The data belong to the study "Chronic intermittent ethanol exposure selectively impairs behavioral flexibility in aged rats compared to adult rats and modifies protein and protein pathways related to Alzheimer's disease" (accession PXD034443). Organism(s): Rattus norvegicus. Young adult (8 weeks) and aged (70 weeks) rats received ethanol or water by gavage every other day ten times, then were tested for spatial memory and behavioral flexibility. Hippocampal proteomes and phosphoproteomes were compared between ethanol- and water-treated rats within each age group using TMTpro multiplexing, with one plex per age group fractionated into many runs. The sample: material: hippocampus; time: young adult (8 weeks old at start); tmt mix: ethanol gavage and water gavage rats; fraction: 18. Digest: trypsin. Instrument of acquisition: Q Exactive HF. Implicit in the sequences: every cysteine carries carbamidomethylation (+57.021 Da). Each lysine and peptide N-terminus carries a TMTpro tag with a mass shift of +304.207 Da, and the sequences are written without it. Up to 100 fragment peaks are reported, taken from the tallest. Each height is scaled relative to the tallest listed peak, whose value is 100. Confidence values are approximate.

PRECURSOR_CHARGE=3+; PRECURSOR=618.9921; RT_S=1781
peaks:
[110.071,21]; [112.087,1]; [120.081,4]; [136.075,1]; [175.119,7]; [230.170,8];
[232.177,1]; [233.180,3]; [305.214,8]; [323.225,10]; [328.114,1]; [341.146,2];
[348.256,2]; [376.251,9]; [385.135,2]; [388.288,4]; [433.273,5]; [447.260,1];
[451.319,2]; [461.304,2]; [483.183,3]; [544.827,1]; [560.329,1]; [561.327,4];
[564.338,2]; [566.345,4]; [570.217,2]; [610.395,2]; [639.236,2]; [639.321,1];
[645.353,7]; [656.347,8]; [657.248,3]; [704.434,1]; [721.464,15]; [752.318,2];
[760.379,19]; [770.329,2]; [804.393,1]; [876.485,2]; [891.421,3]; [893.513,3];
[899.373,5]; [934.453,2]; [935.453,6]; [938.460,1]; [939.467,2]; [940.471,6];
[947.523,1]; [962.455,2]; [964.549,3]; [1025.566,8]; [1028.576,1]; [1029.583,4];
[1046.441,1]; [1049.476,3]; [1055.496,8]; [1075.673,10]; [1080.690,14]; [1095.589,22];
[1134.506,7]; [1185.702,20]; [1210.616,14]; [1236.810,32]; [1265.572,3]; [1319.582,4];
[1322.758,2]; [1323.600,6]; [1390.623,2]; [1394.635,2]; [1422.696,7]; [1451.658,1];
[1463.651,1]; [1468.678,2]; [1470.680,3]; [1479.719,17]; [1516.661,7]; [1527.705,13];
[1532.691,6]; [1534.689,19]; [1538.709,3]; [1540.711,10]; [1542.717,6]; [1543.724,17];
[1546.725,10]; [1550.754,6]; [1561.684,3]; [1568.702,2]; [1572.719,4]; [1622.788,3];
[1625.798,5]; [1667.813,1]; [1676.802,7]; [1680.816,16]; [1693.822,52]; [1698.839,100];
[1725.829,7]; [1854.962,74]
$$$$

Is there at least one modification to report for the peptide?
No, none.

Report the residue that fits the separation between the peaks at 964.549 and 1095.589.
Gap of 131.040 observed, consistent with residue mass 131.040 for methionine (M).

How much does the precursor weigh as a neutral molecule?
From (m/z − 1.00728) × 3 we get 1853.954 Da.

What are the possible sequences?
AGPDDMAGDNKR (0.99)

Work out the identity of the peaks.
  112.09 imm. R-NH3
  175.12 y1
  305.21 whole tag
  348.26 a1
  376.25 b1
  433.27 b2
  447.26 y5 2+
  645.35 b4
  704.43 y3-NH3
  721.46 y3
  760.38 b5
  876.49 y5-NH3
  891.42 b6
  893.51 y5
  947.52 y6-NH3
  962.46 b7
  964.55 y6
  1095.59 y7
  1134.51 b9
  1210.62 y8
  1422.70 y10
  1479.72 y11
  1854.96 parent

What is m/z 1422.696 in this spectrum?
m/z 1422.696: y10, the last 10 residues (PDDMAGDNKR), charge 1+.

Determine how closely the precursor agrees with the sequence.
The m/z should be 618.9923 in theory, so the error is -0.3 ppm.

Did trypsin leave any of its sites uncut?
The number of missed sites is 1: after K11.